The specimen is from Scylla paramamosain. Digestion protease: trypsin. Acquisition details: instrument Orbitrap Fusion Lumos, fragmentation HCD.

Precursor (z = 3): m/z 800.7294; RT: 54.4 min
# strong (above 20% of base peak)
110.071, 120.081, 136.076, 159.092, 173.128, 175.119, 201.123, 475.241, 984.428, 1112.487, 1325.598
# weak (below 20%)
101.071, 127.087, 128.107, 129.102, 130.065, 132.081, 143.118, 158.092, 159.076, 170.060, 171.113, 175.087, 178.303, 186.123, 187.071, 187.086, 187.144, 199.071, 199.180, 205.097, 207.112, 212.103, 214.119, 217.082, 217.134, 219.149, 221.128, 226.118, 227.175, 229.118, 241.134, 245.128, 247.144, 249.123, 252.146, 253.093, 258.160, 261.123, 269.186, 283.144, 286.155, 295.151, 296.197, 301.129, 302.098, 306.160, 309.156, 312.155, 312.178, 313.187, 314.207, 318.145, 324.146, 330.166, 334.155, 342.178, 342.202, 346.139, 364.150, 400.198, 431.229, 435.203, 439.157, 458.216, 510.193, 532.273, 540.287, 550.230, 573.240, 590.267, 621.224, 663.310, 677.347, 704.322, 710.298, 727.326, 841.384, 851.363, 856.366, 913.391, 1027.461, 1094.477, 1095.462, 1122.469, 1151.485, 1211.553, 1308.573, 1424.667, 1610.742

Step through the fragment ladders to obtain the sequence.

The precursor ion at m/z 800.7294 carries charge 3+, so its neutral mass is 2399.166 Da.

In the y series, reading runs from the C-terminus and begins at water plus a proton (19.018):
y1 175.119: +156.101 = R
y2 312.178: +137.059 = H
y3 475.241: +163.063 = Y
y4 590.267: +115.026 = D
y5 727.326: +137.059 = H
y6 856.366: +129.040 = E
y7 913.391: +57.025 = G
y8 984.428: +71.037 = A
y9 1112.487: +128.059 = Q
y10 1211.553: +99.066 = V
y11 1325.598: +114.045 = N
y12 1424.667: +99.069 = V
y13 1610.742: +186.075 = W
Difference between MH+ and the last y ion: 789.43 = a gap (residues unknown)

Series: b; read from: N-terminus; start: a proton (1.007):
b2 201.123: +200.116 = tentatively L/I + S, or T + V, order unknown
b3 314.207: +113.084 = L/I

The complement of y 1610.742 lies 476.23 from b 314.207: a gap (residues unknown)

Reading, N- to C-terminus: [200.116 Da]L[476.23 Da]WVNVQAGEHDYHR (unresolved stretches are given as masses). L = Leu or Ile.

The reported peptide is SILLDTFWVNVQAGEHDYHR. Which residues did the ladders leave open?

SI weighs 200.116, for the gap of 200.116.
LDTF weighs 476.227, for the gap of 476.23.
Its calculated mass is 2399.166 Da, and the precursor gives 2399.166.

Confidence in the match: near certain, 99%
Assignments:
175.119 y1+
312.178 y2+
475.241 y3+
590.267 y4+
727.326 y5+
856.366 y6+
913.391 y7+
984.428 y8+
1112.487 y9+
1211.553 y10+
1325.598 y11+
1424.667 y12+
1610.742 y13+
201.123 b2+
314.207 b3+
158.092 y1-NH3+
295.151 y2-NH3+
458.216 y3-NH3+
573.240 y4-NH3+
710.298 y5-NH3+
1094.477 y9-H2O+
1095.462 y9-NH3+
1308.573 y11-NH3+
704.322 y12-NH3++
296.197 b3-H2O+
173.128 a2+
159.076 int(GE-CO)
186.123 int(VN-CO)
187.071 int(GE)
199.071 int(DT-H2O)
199.180 int(IL-CO)
214.119 int(VN)
217.082 int(DT)
221.128 int(TF-CO)
227.175 int(IL)
229.118 int(LD)
249.123 int(TF)
253.093 int(HD)
258.160 int(WV-CO)
286.155 int(WV)
301.129 int(YH)
306.160 int(FW-CO)
312.155 int(LDT-H2O)
313.187 int(VNV)
330.166 int(LDT)
334.155 int(FW)
342.178 int(NVQ)
342.202 int(LLD)
346.139 int(DTF-H2O)
364.150 int(DTF)
400.198 int(WVN)
435.203 int(TFW)
439.157 int(GEHD)
550.230 int(DTFW)
101.071 Q immonium
110.071 H immonium
120.081 F immonium
136.076 Y immonium
159.092 W immonium